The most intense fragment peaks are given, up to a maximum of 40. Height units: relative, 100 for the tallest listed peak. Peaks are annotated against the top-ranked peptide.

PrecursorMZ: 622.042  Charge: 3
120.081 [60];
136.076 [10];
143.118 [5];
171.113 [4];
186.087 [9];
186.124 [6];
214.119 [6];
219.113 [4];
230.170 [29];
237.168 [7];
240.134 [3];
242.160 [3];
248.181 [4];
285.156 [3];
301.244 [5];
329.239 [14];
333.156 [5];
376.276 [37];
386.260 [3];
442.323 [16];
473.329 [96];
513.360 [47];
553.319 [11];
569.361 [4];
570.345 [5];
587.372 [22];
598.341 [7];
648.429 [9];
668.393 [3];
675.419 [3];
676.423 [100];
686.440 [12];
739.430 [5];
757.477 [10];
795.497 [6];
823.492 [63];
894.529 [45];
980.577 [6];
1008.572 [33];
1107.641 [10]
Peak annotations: 376.28 y1+, 473.33 y2+, 237.17 y2++, 587.37 y3+, 686.44 y4+, 757.48 y5+, 329.24 b1+, 442.32 b2+, 513.36 b3+, 676.42 b4+, 823.49 b5+, 894.53 b6+, 1008.57 b7+, 1107.64 b8+, 569.36 y3-H2O+, 570.35 y3-NH3+, 301.24 a1+, 648.43 a4+, 795.50 a5+, 980.58 a7+, 143.12 internal VA-CO, 171.11 internal VA, 186.09 internal AN, 186.12 internal NV-CO, 214.12 internal NV, 219.11 internal FA, 285.16 internal ANV, 333.16 internal FAN, 120.08 Imm-F, 136.08 Imm-Y, 230.17 cleaved tag
Candidate peptides: {"(tmt)-VIAYFANVAVNPK(tmt)": 0.99}
Modifications: a TMT 6/10/11-plex tag on the N-terminus and a TMT 6/10/11-plex tag on K13
Intensity explained: 94%
Measured neutral mass: 1863.104 Da

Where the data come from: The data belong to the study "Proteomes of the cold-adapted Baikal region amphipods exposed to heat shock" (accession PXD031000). Sample conditions: organism: Eulimnogammarus cyaneus; material: whole body; mixed conditions: heat shock (24.6 °C, 24 h), control 6 °C before and after exposition, pooled reference. Proteins were proteolysed with trypsin. Mass spectrometer: Q Exactive. The peak lists were processed by MaxQuant, which moves fragments of known charge to their 1+ m/z.